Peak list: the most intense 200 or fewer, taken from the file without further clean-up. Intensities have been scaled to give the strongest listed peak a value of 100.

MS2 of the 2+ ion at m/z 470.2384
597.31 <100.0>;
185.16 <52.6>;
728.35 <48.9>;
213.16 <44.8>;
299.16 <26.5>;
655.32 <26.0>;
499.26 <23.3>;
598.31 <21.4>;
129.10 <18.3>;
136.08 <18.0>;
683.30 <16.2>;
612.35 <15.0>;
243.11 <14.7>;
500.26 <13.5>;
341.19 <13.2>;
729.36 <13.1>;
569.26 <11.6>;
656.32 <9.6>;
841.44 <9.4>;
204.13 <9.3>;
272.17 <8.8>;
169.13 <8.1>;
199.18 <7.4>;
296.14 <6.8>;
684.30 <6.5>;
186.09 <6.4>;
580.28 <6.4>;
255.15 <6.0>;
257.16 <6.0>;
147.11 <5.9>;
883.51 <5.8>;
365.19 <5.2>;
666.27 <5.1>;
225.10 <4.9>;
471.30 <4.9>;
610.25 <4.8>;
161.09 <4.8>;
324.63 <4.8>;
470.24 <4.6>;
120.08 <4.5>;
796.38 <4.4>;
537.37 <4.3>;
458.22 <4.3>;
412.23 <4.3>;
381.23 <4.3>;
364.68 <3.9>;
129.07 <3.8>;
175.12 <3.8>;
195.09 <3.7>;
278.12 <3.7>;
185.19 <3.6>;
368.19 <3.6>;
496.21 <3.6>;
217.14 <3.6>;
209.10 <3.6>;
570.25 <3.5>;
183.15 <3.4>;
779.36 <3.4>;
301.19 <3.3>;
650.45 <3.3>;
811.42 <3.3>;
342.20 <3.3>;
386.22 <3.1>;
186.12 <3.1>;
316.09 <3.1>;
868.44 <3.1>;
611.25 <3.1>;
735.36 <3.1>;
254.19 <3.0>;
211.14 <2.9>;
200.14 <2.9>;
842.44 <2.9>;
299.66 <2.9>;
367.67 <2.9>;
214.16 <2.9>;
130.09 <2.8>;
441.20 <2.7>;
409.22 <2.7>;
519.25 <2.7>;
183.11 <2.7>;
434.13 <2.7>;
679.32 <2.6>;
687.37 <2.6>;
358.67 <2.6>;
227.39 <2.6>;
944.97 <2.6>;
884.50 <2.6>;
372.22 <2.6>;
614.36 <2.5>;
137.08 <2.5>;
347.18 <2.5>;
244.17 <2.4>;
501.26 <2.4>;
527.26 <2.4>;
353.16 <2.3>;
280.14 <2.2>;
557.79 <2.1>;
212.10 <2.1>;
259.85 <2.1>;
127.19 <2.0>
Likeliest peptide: AGGVGYYPR 0.90
Modified residues: none
Formula: C43H62N12O12
Calculated monoisotopic mass: 938.4610 Da
Bonds covered: 6 of 8
From protein: Peptidoglycan L,D-endopeptidase MepK (mepK, P0AB08)
Peaks accounted for: 129.07 b2 | 136.08 Imm-Y | 137.08 Imm-Y iso1 | 175.12 y1 | 186.09 b3 | 255.15 y2-NH3 | 272.17 y2 | 470.24 precursor++ | 655.32 y5 | 656.32 y5 iso1 | 811.42 y7 | 868.44 y8

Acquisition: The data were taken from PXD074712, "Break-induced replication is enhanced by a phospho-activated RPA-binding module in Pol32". Species listed for the study: Escherichia coli and Saccharomyces cerevisiae. Sample details: material: recombinant Trx-Pol32 RBM (aa 248-264) fusion protein expressed in E. coli; treatment: in vitro kinase reaction with TAP-tagged Cdc7. The peptides come from proteins digested with trypsin. The peptide ions were fragmented by HCD; the mass spectrometer was Orbitrap Exploris 480.